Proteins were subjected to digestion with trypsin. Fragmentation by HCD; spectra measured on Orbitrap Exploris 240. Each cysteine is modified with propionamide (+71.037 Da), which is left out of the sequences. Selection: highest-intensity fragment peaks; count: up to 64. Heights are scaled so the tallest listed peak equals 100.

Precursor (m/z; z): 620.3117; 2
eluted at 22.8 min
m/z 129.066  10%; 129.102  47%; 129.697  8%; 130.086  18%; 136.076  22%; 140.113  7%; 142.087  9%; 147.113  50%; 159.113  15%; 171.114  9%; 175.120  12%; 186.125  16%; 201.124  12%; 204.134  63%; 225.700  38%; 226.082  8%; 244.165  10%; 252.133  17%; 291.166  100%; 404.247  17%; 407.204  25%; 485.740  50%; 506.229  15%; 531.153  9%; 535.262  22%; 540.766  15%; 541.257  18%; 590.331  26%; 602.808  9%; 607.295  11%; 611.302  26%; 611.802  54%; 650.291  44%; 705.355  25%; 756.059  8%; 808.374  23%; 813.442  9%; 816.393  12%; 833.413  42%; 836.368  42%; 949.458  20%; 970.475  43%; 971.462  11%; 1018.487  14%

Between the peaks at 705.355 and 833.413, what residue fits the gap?
A residue mass of 128.059, that of glutamine (Q), matches the observed gap of 128.058.

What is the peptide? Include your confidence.
[Formyl]-IQHQDWLSGK, probability 85%

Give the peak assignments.
y3 291.166; y2 204.134; parent-NH3^2 611.802; y1 147.113; y8^2 485.740; y1-H2O 129.102; b5 650.291; y8 970.475; b6 836.368; y7 833.413; y5 590.331; parent-H2O^2 611.302; b3 407.204; y6 705.355; a6 808.374; b4 535.262; b7 949.458; y1-NH3 130.086; y9-NH3^2 541.257; b2-H2O 252.133; y4 404.247; y2-H2O 186.125; y9-H2O^2 540.766; internal-LS 201.124; y7-NH3 816.393; b1 142.087

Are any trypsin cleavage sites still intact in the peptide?
None were missed.

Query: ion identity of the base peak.
m/z 291.166 is y3: the last 3 residues (SGK), charge 1+.

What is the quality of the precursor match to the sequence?
The expected m/z is 620.3095, making the error +3.6 ppm.